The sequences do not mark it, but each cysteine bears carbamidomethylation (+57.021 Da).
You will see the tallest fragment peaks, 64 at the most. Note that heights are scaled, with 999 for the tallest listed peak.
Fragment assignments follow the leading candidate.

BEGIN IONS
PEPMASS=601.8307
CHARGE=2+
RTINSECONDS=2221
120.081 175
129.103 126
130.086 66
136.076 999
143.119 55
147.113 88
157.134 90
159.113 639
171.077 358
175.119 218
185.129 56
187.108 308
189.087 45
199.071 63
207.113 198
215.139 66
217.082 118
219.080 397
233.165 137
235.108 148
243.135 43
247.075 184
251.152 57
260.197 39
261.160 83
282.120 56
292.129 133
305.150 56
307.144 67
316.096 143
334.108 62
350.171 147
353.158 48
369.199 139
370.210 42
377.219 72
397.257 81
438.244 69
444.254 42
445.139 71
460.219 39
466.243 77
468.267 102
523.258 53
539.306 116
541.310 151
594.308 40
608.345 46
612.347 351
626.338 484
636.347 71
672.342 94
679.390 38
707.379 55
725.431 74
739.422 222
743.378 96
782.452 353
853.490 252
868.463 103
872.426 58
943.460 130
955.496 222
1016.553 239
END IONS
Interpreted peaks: 147.113 y1 +K, 260.197 y2 +I, 397.257 y3 +H, 541.310 y5 +GS, 612.347 y6 +A, 725.431 y7 +I, 782.452 y8 +G, 853.490 y9 +A, 1016.553 y10 +Y, 187.108 b2 +SV, 350.171 b3 +Y, 943.460 b10, 129.103 y1-H2O, 130.086 y1-NH3, 460.219 b5-H2O, 159.113 a2, 157.134 internal-IA-CO, 185.129 internal-IA, 207.113 internal-YA-CO, 235.108 internal-YA, 251.152 internal-HI, 282.120 internal-GSH, 292.129 internal-YAG, 353.158 internal-AGSH, 136.076 Y immonium
Rank 1: SVYAGIAGSHIK (prob. 99%)
Elemental formula: C54H87N15O16; Error: +1.1 ppm; Explained intensity: 51%; Order not shown by the fragments: S1-V2, G8-S9

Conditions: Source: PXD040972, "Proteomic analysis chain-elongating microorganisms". Cleavage enzyme: trypsin. Recorded with HCD fragmentation (instrument: Q Exactive).